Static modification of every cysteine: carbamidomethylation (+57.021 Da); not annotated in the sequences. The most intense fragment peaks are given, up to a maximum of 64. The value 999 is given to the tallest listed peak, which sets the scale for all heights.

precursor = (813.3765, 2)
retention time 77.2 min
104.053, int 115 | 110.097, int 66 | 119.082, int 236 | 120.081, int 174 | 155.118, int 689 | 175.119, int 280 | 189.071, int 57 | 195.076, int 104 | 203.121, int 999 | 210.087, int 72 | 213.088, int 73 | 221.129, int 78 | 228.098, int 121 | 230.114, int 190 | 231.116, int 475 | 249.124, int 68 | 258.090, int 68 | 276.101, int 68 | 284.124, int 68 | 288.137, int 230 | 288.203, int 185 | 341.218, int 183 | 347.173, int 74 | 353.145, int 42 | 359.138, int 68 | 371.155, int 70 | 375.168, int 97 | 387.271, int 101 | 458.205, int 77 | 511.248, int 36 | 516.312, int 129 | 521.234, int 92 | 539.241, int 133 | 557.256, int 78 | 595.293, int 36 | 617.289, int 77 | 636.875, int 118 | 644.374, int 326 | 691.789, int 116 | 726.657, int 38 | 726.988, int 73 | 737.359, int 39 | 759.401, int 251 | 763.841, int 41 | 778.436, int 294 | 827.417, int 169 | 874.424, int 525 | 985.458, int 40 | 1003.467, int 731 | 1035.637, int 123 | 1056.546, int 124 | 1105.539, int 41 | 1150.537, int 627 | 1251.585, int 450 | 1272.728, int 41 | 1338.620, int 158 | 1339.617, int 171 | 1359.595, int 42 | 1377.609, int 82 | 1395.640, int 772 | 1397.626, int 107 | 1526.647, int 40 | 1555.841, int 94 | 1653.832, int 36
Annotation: 104.05 [M immonium], 120.08 [F immonium], 175.12 [y_1], 189.07 [MG internal], 203.12 [a_2], 221.13 [TF-28 internal], 231.12 [b_2], 249.12 [TF internal], 258.09 [MGS-18 internal], 276.10 [MGS internal], 288.14 [b_3], 288.20 [y_2], 347.17 [a_4], 375.17 [b_4], 387.27 [y_3], 458.21 [b_5-18], 516.31 [y_4], 617.29 [y_10-18^2], 644.37 [y_5], 759.40 [y_6], 763.84 [y_13^2], 874.42 [y_7], 985.46 [y_8-18], 1003.47 [y_8], 1150.54 [y_9], 1251.59 [y_10], 1338.62 [y_11], 1339.62 [y_11+i], 1395.64 [y_12]
Candidates, best first:
1. VMGSTFEDDQEVIR [0.99]
Modifications: none
Monoisotopic mass: 1624.7403 Da
Backbone bonds with an ion: 13 of 13
Taxon: Homo sapiens
Neutral mass: 1624.738 Da
Order not shown by the fragments: none

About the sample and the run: The material is from Homo sapiens. Sample conditions: method: Q Exactive, LC-MS/MS. The data were collected using HCD fragmentation.